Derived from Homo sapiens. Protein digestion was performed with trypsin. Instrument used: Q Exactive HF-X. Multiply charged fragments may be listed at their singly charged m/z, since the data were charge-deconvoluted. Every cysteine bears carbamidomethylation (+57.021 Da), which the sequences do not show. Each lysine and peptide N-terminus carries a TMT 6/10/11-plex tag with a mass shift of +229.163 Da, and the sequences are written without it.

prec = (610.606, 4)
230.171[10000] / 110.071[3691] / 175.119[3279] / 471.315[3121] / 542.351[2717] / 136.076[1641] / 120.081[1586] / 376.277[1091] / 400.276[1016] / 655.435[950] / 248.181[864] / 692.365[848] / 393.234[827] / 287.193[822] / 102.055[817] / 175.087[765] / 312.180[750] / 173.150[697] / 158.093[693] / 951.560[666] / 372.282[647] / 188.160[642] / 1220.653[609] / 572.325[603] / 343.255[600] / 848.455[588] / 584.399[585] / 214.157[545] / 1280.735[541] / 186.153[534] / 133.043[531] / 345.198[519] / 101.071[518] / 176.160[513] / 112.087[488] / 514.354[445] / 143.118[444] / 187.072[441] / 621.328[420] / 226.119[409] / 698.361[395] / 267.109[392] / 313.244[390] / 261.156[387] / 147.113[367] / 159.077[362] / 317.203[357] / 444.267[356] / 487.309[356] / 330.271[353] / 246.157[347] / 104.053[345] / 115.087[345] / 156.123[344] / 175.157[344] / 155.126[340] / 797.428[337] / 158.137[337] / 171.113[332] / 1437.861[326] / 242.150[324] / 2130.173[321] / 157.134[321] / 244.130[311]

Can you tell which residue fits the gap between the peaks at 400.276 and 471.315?
gap=71.039; residue=alanine (A); residue mass=71.037

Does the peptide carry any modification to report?
Nope.

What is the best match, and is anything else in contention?
GLAAITMDKEYQQKR (confidence 99%)

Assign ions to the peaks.
m/z 175.119: y1
m/z 951.560: y5
m/z 1437.861: y7
m/z 287.193: b1
m/z 400.276: b2
m/z 471.315: b3
m/z 542.351: b4
m/z 655.435: b5
m/z 158.093: y1-NH3
m/z 372.282: a2
m/z 514.354: a4
m/z 101.071: Imm-Q
m/z 102.055: Imm-E
m/z 104.053: Imm-M
m/z 112.087: Imm-R-NH3
m/z 136.076: Imm-Y
m/z 230.171: intact tag

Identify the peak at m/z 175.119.
It is y1 at m/z 175.119: the last residue (R), charge 1+.

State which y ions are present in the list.
y1, y5 and y7.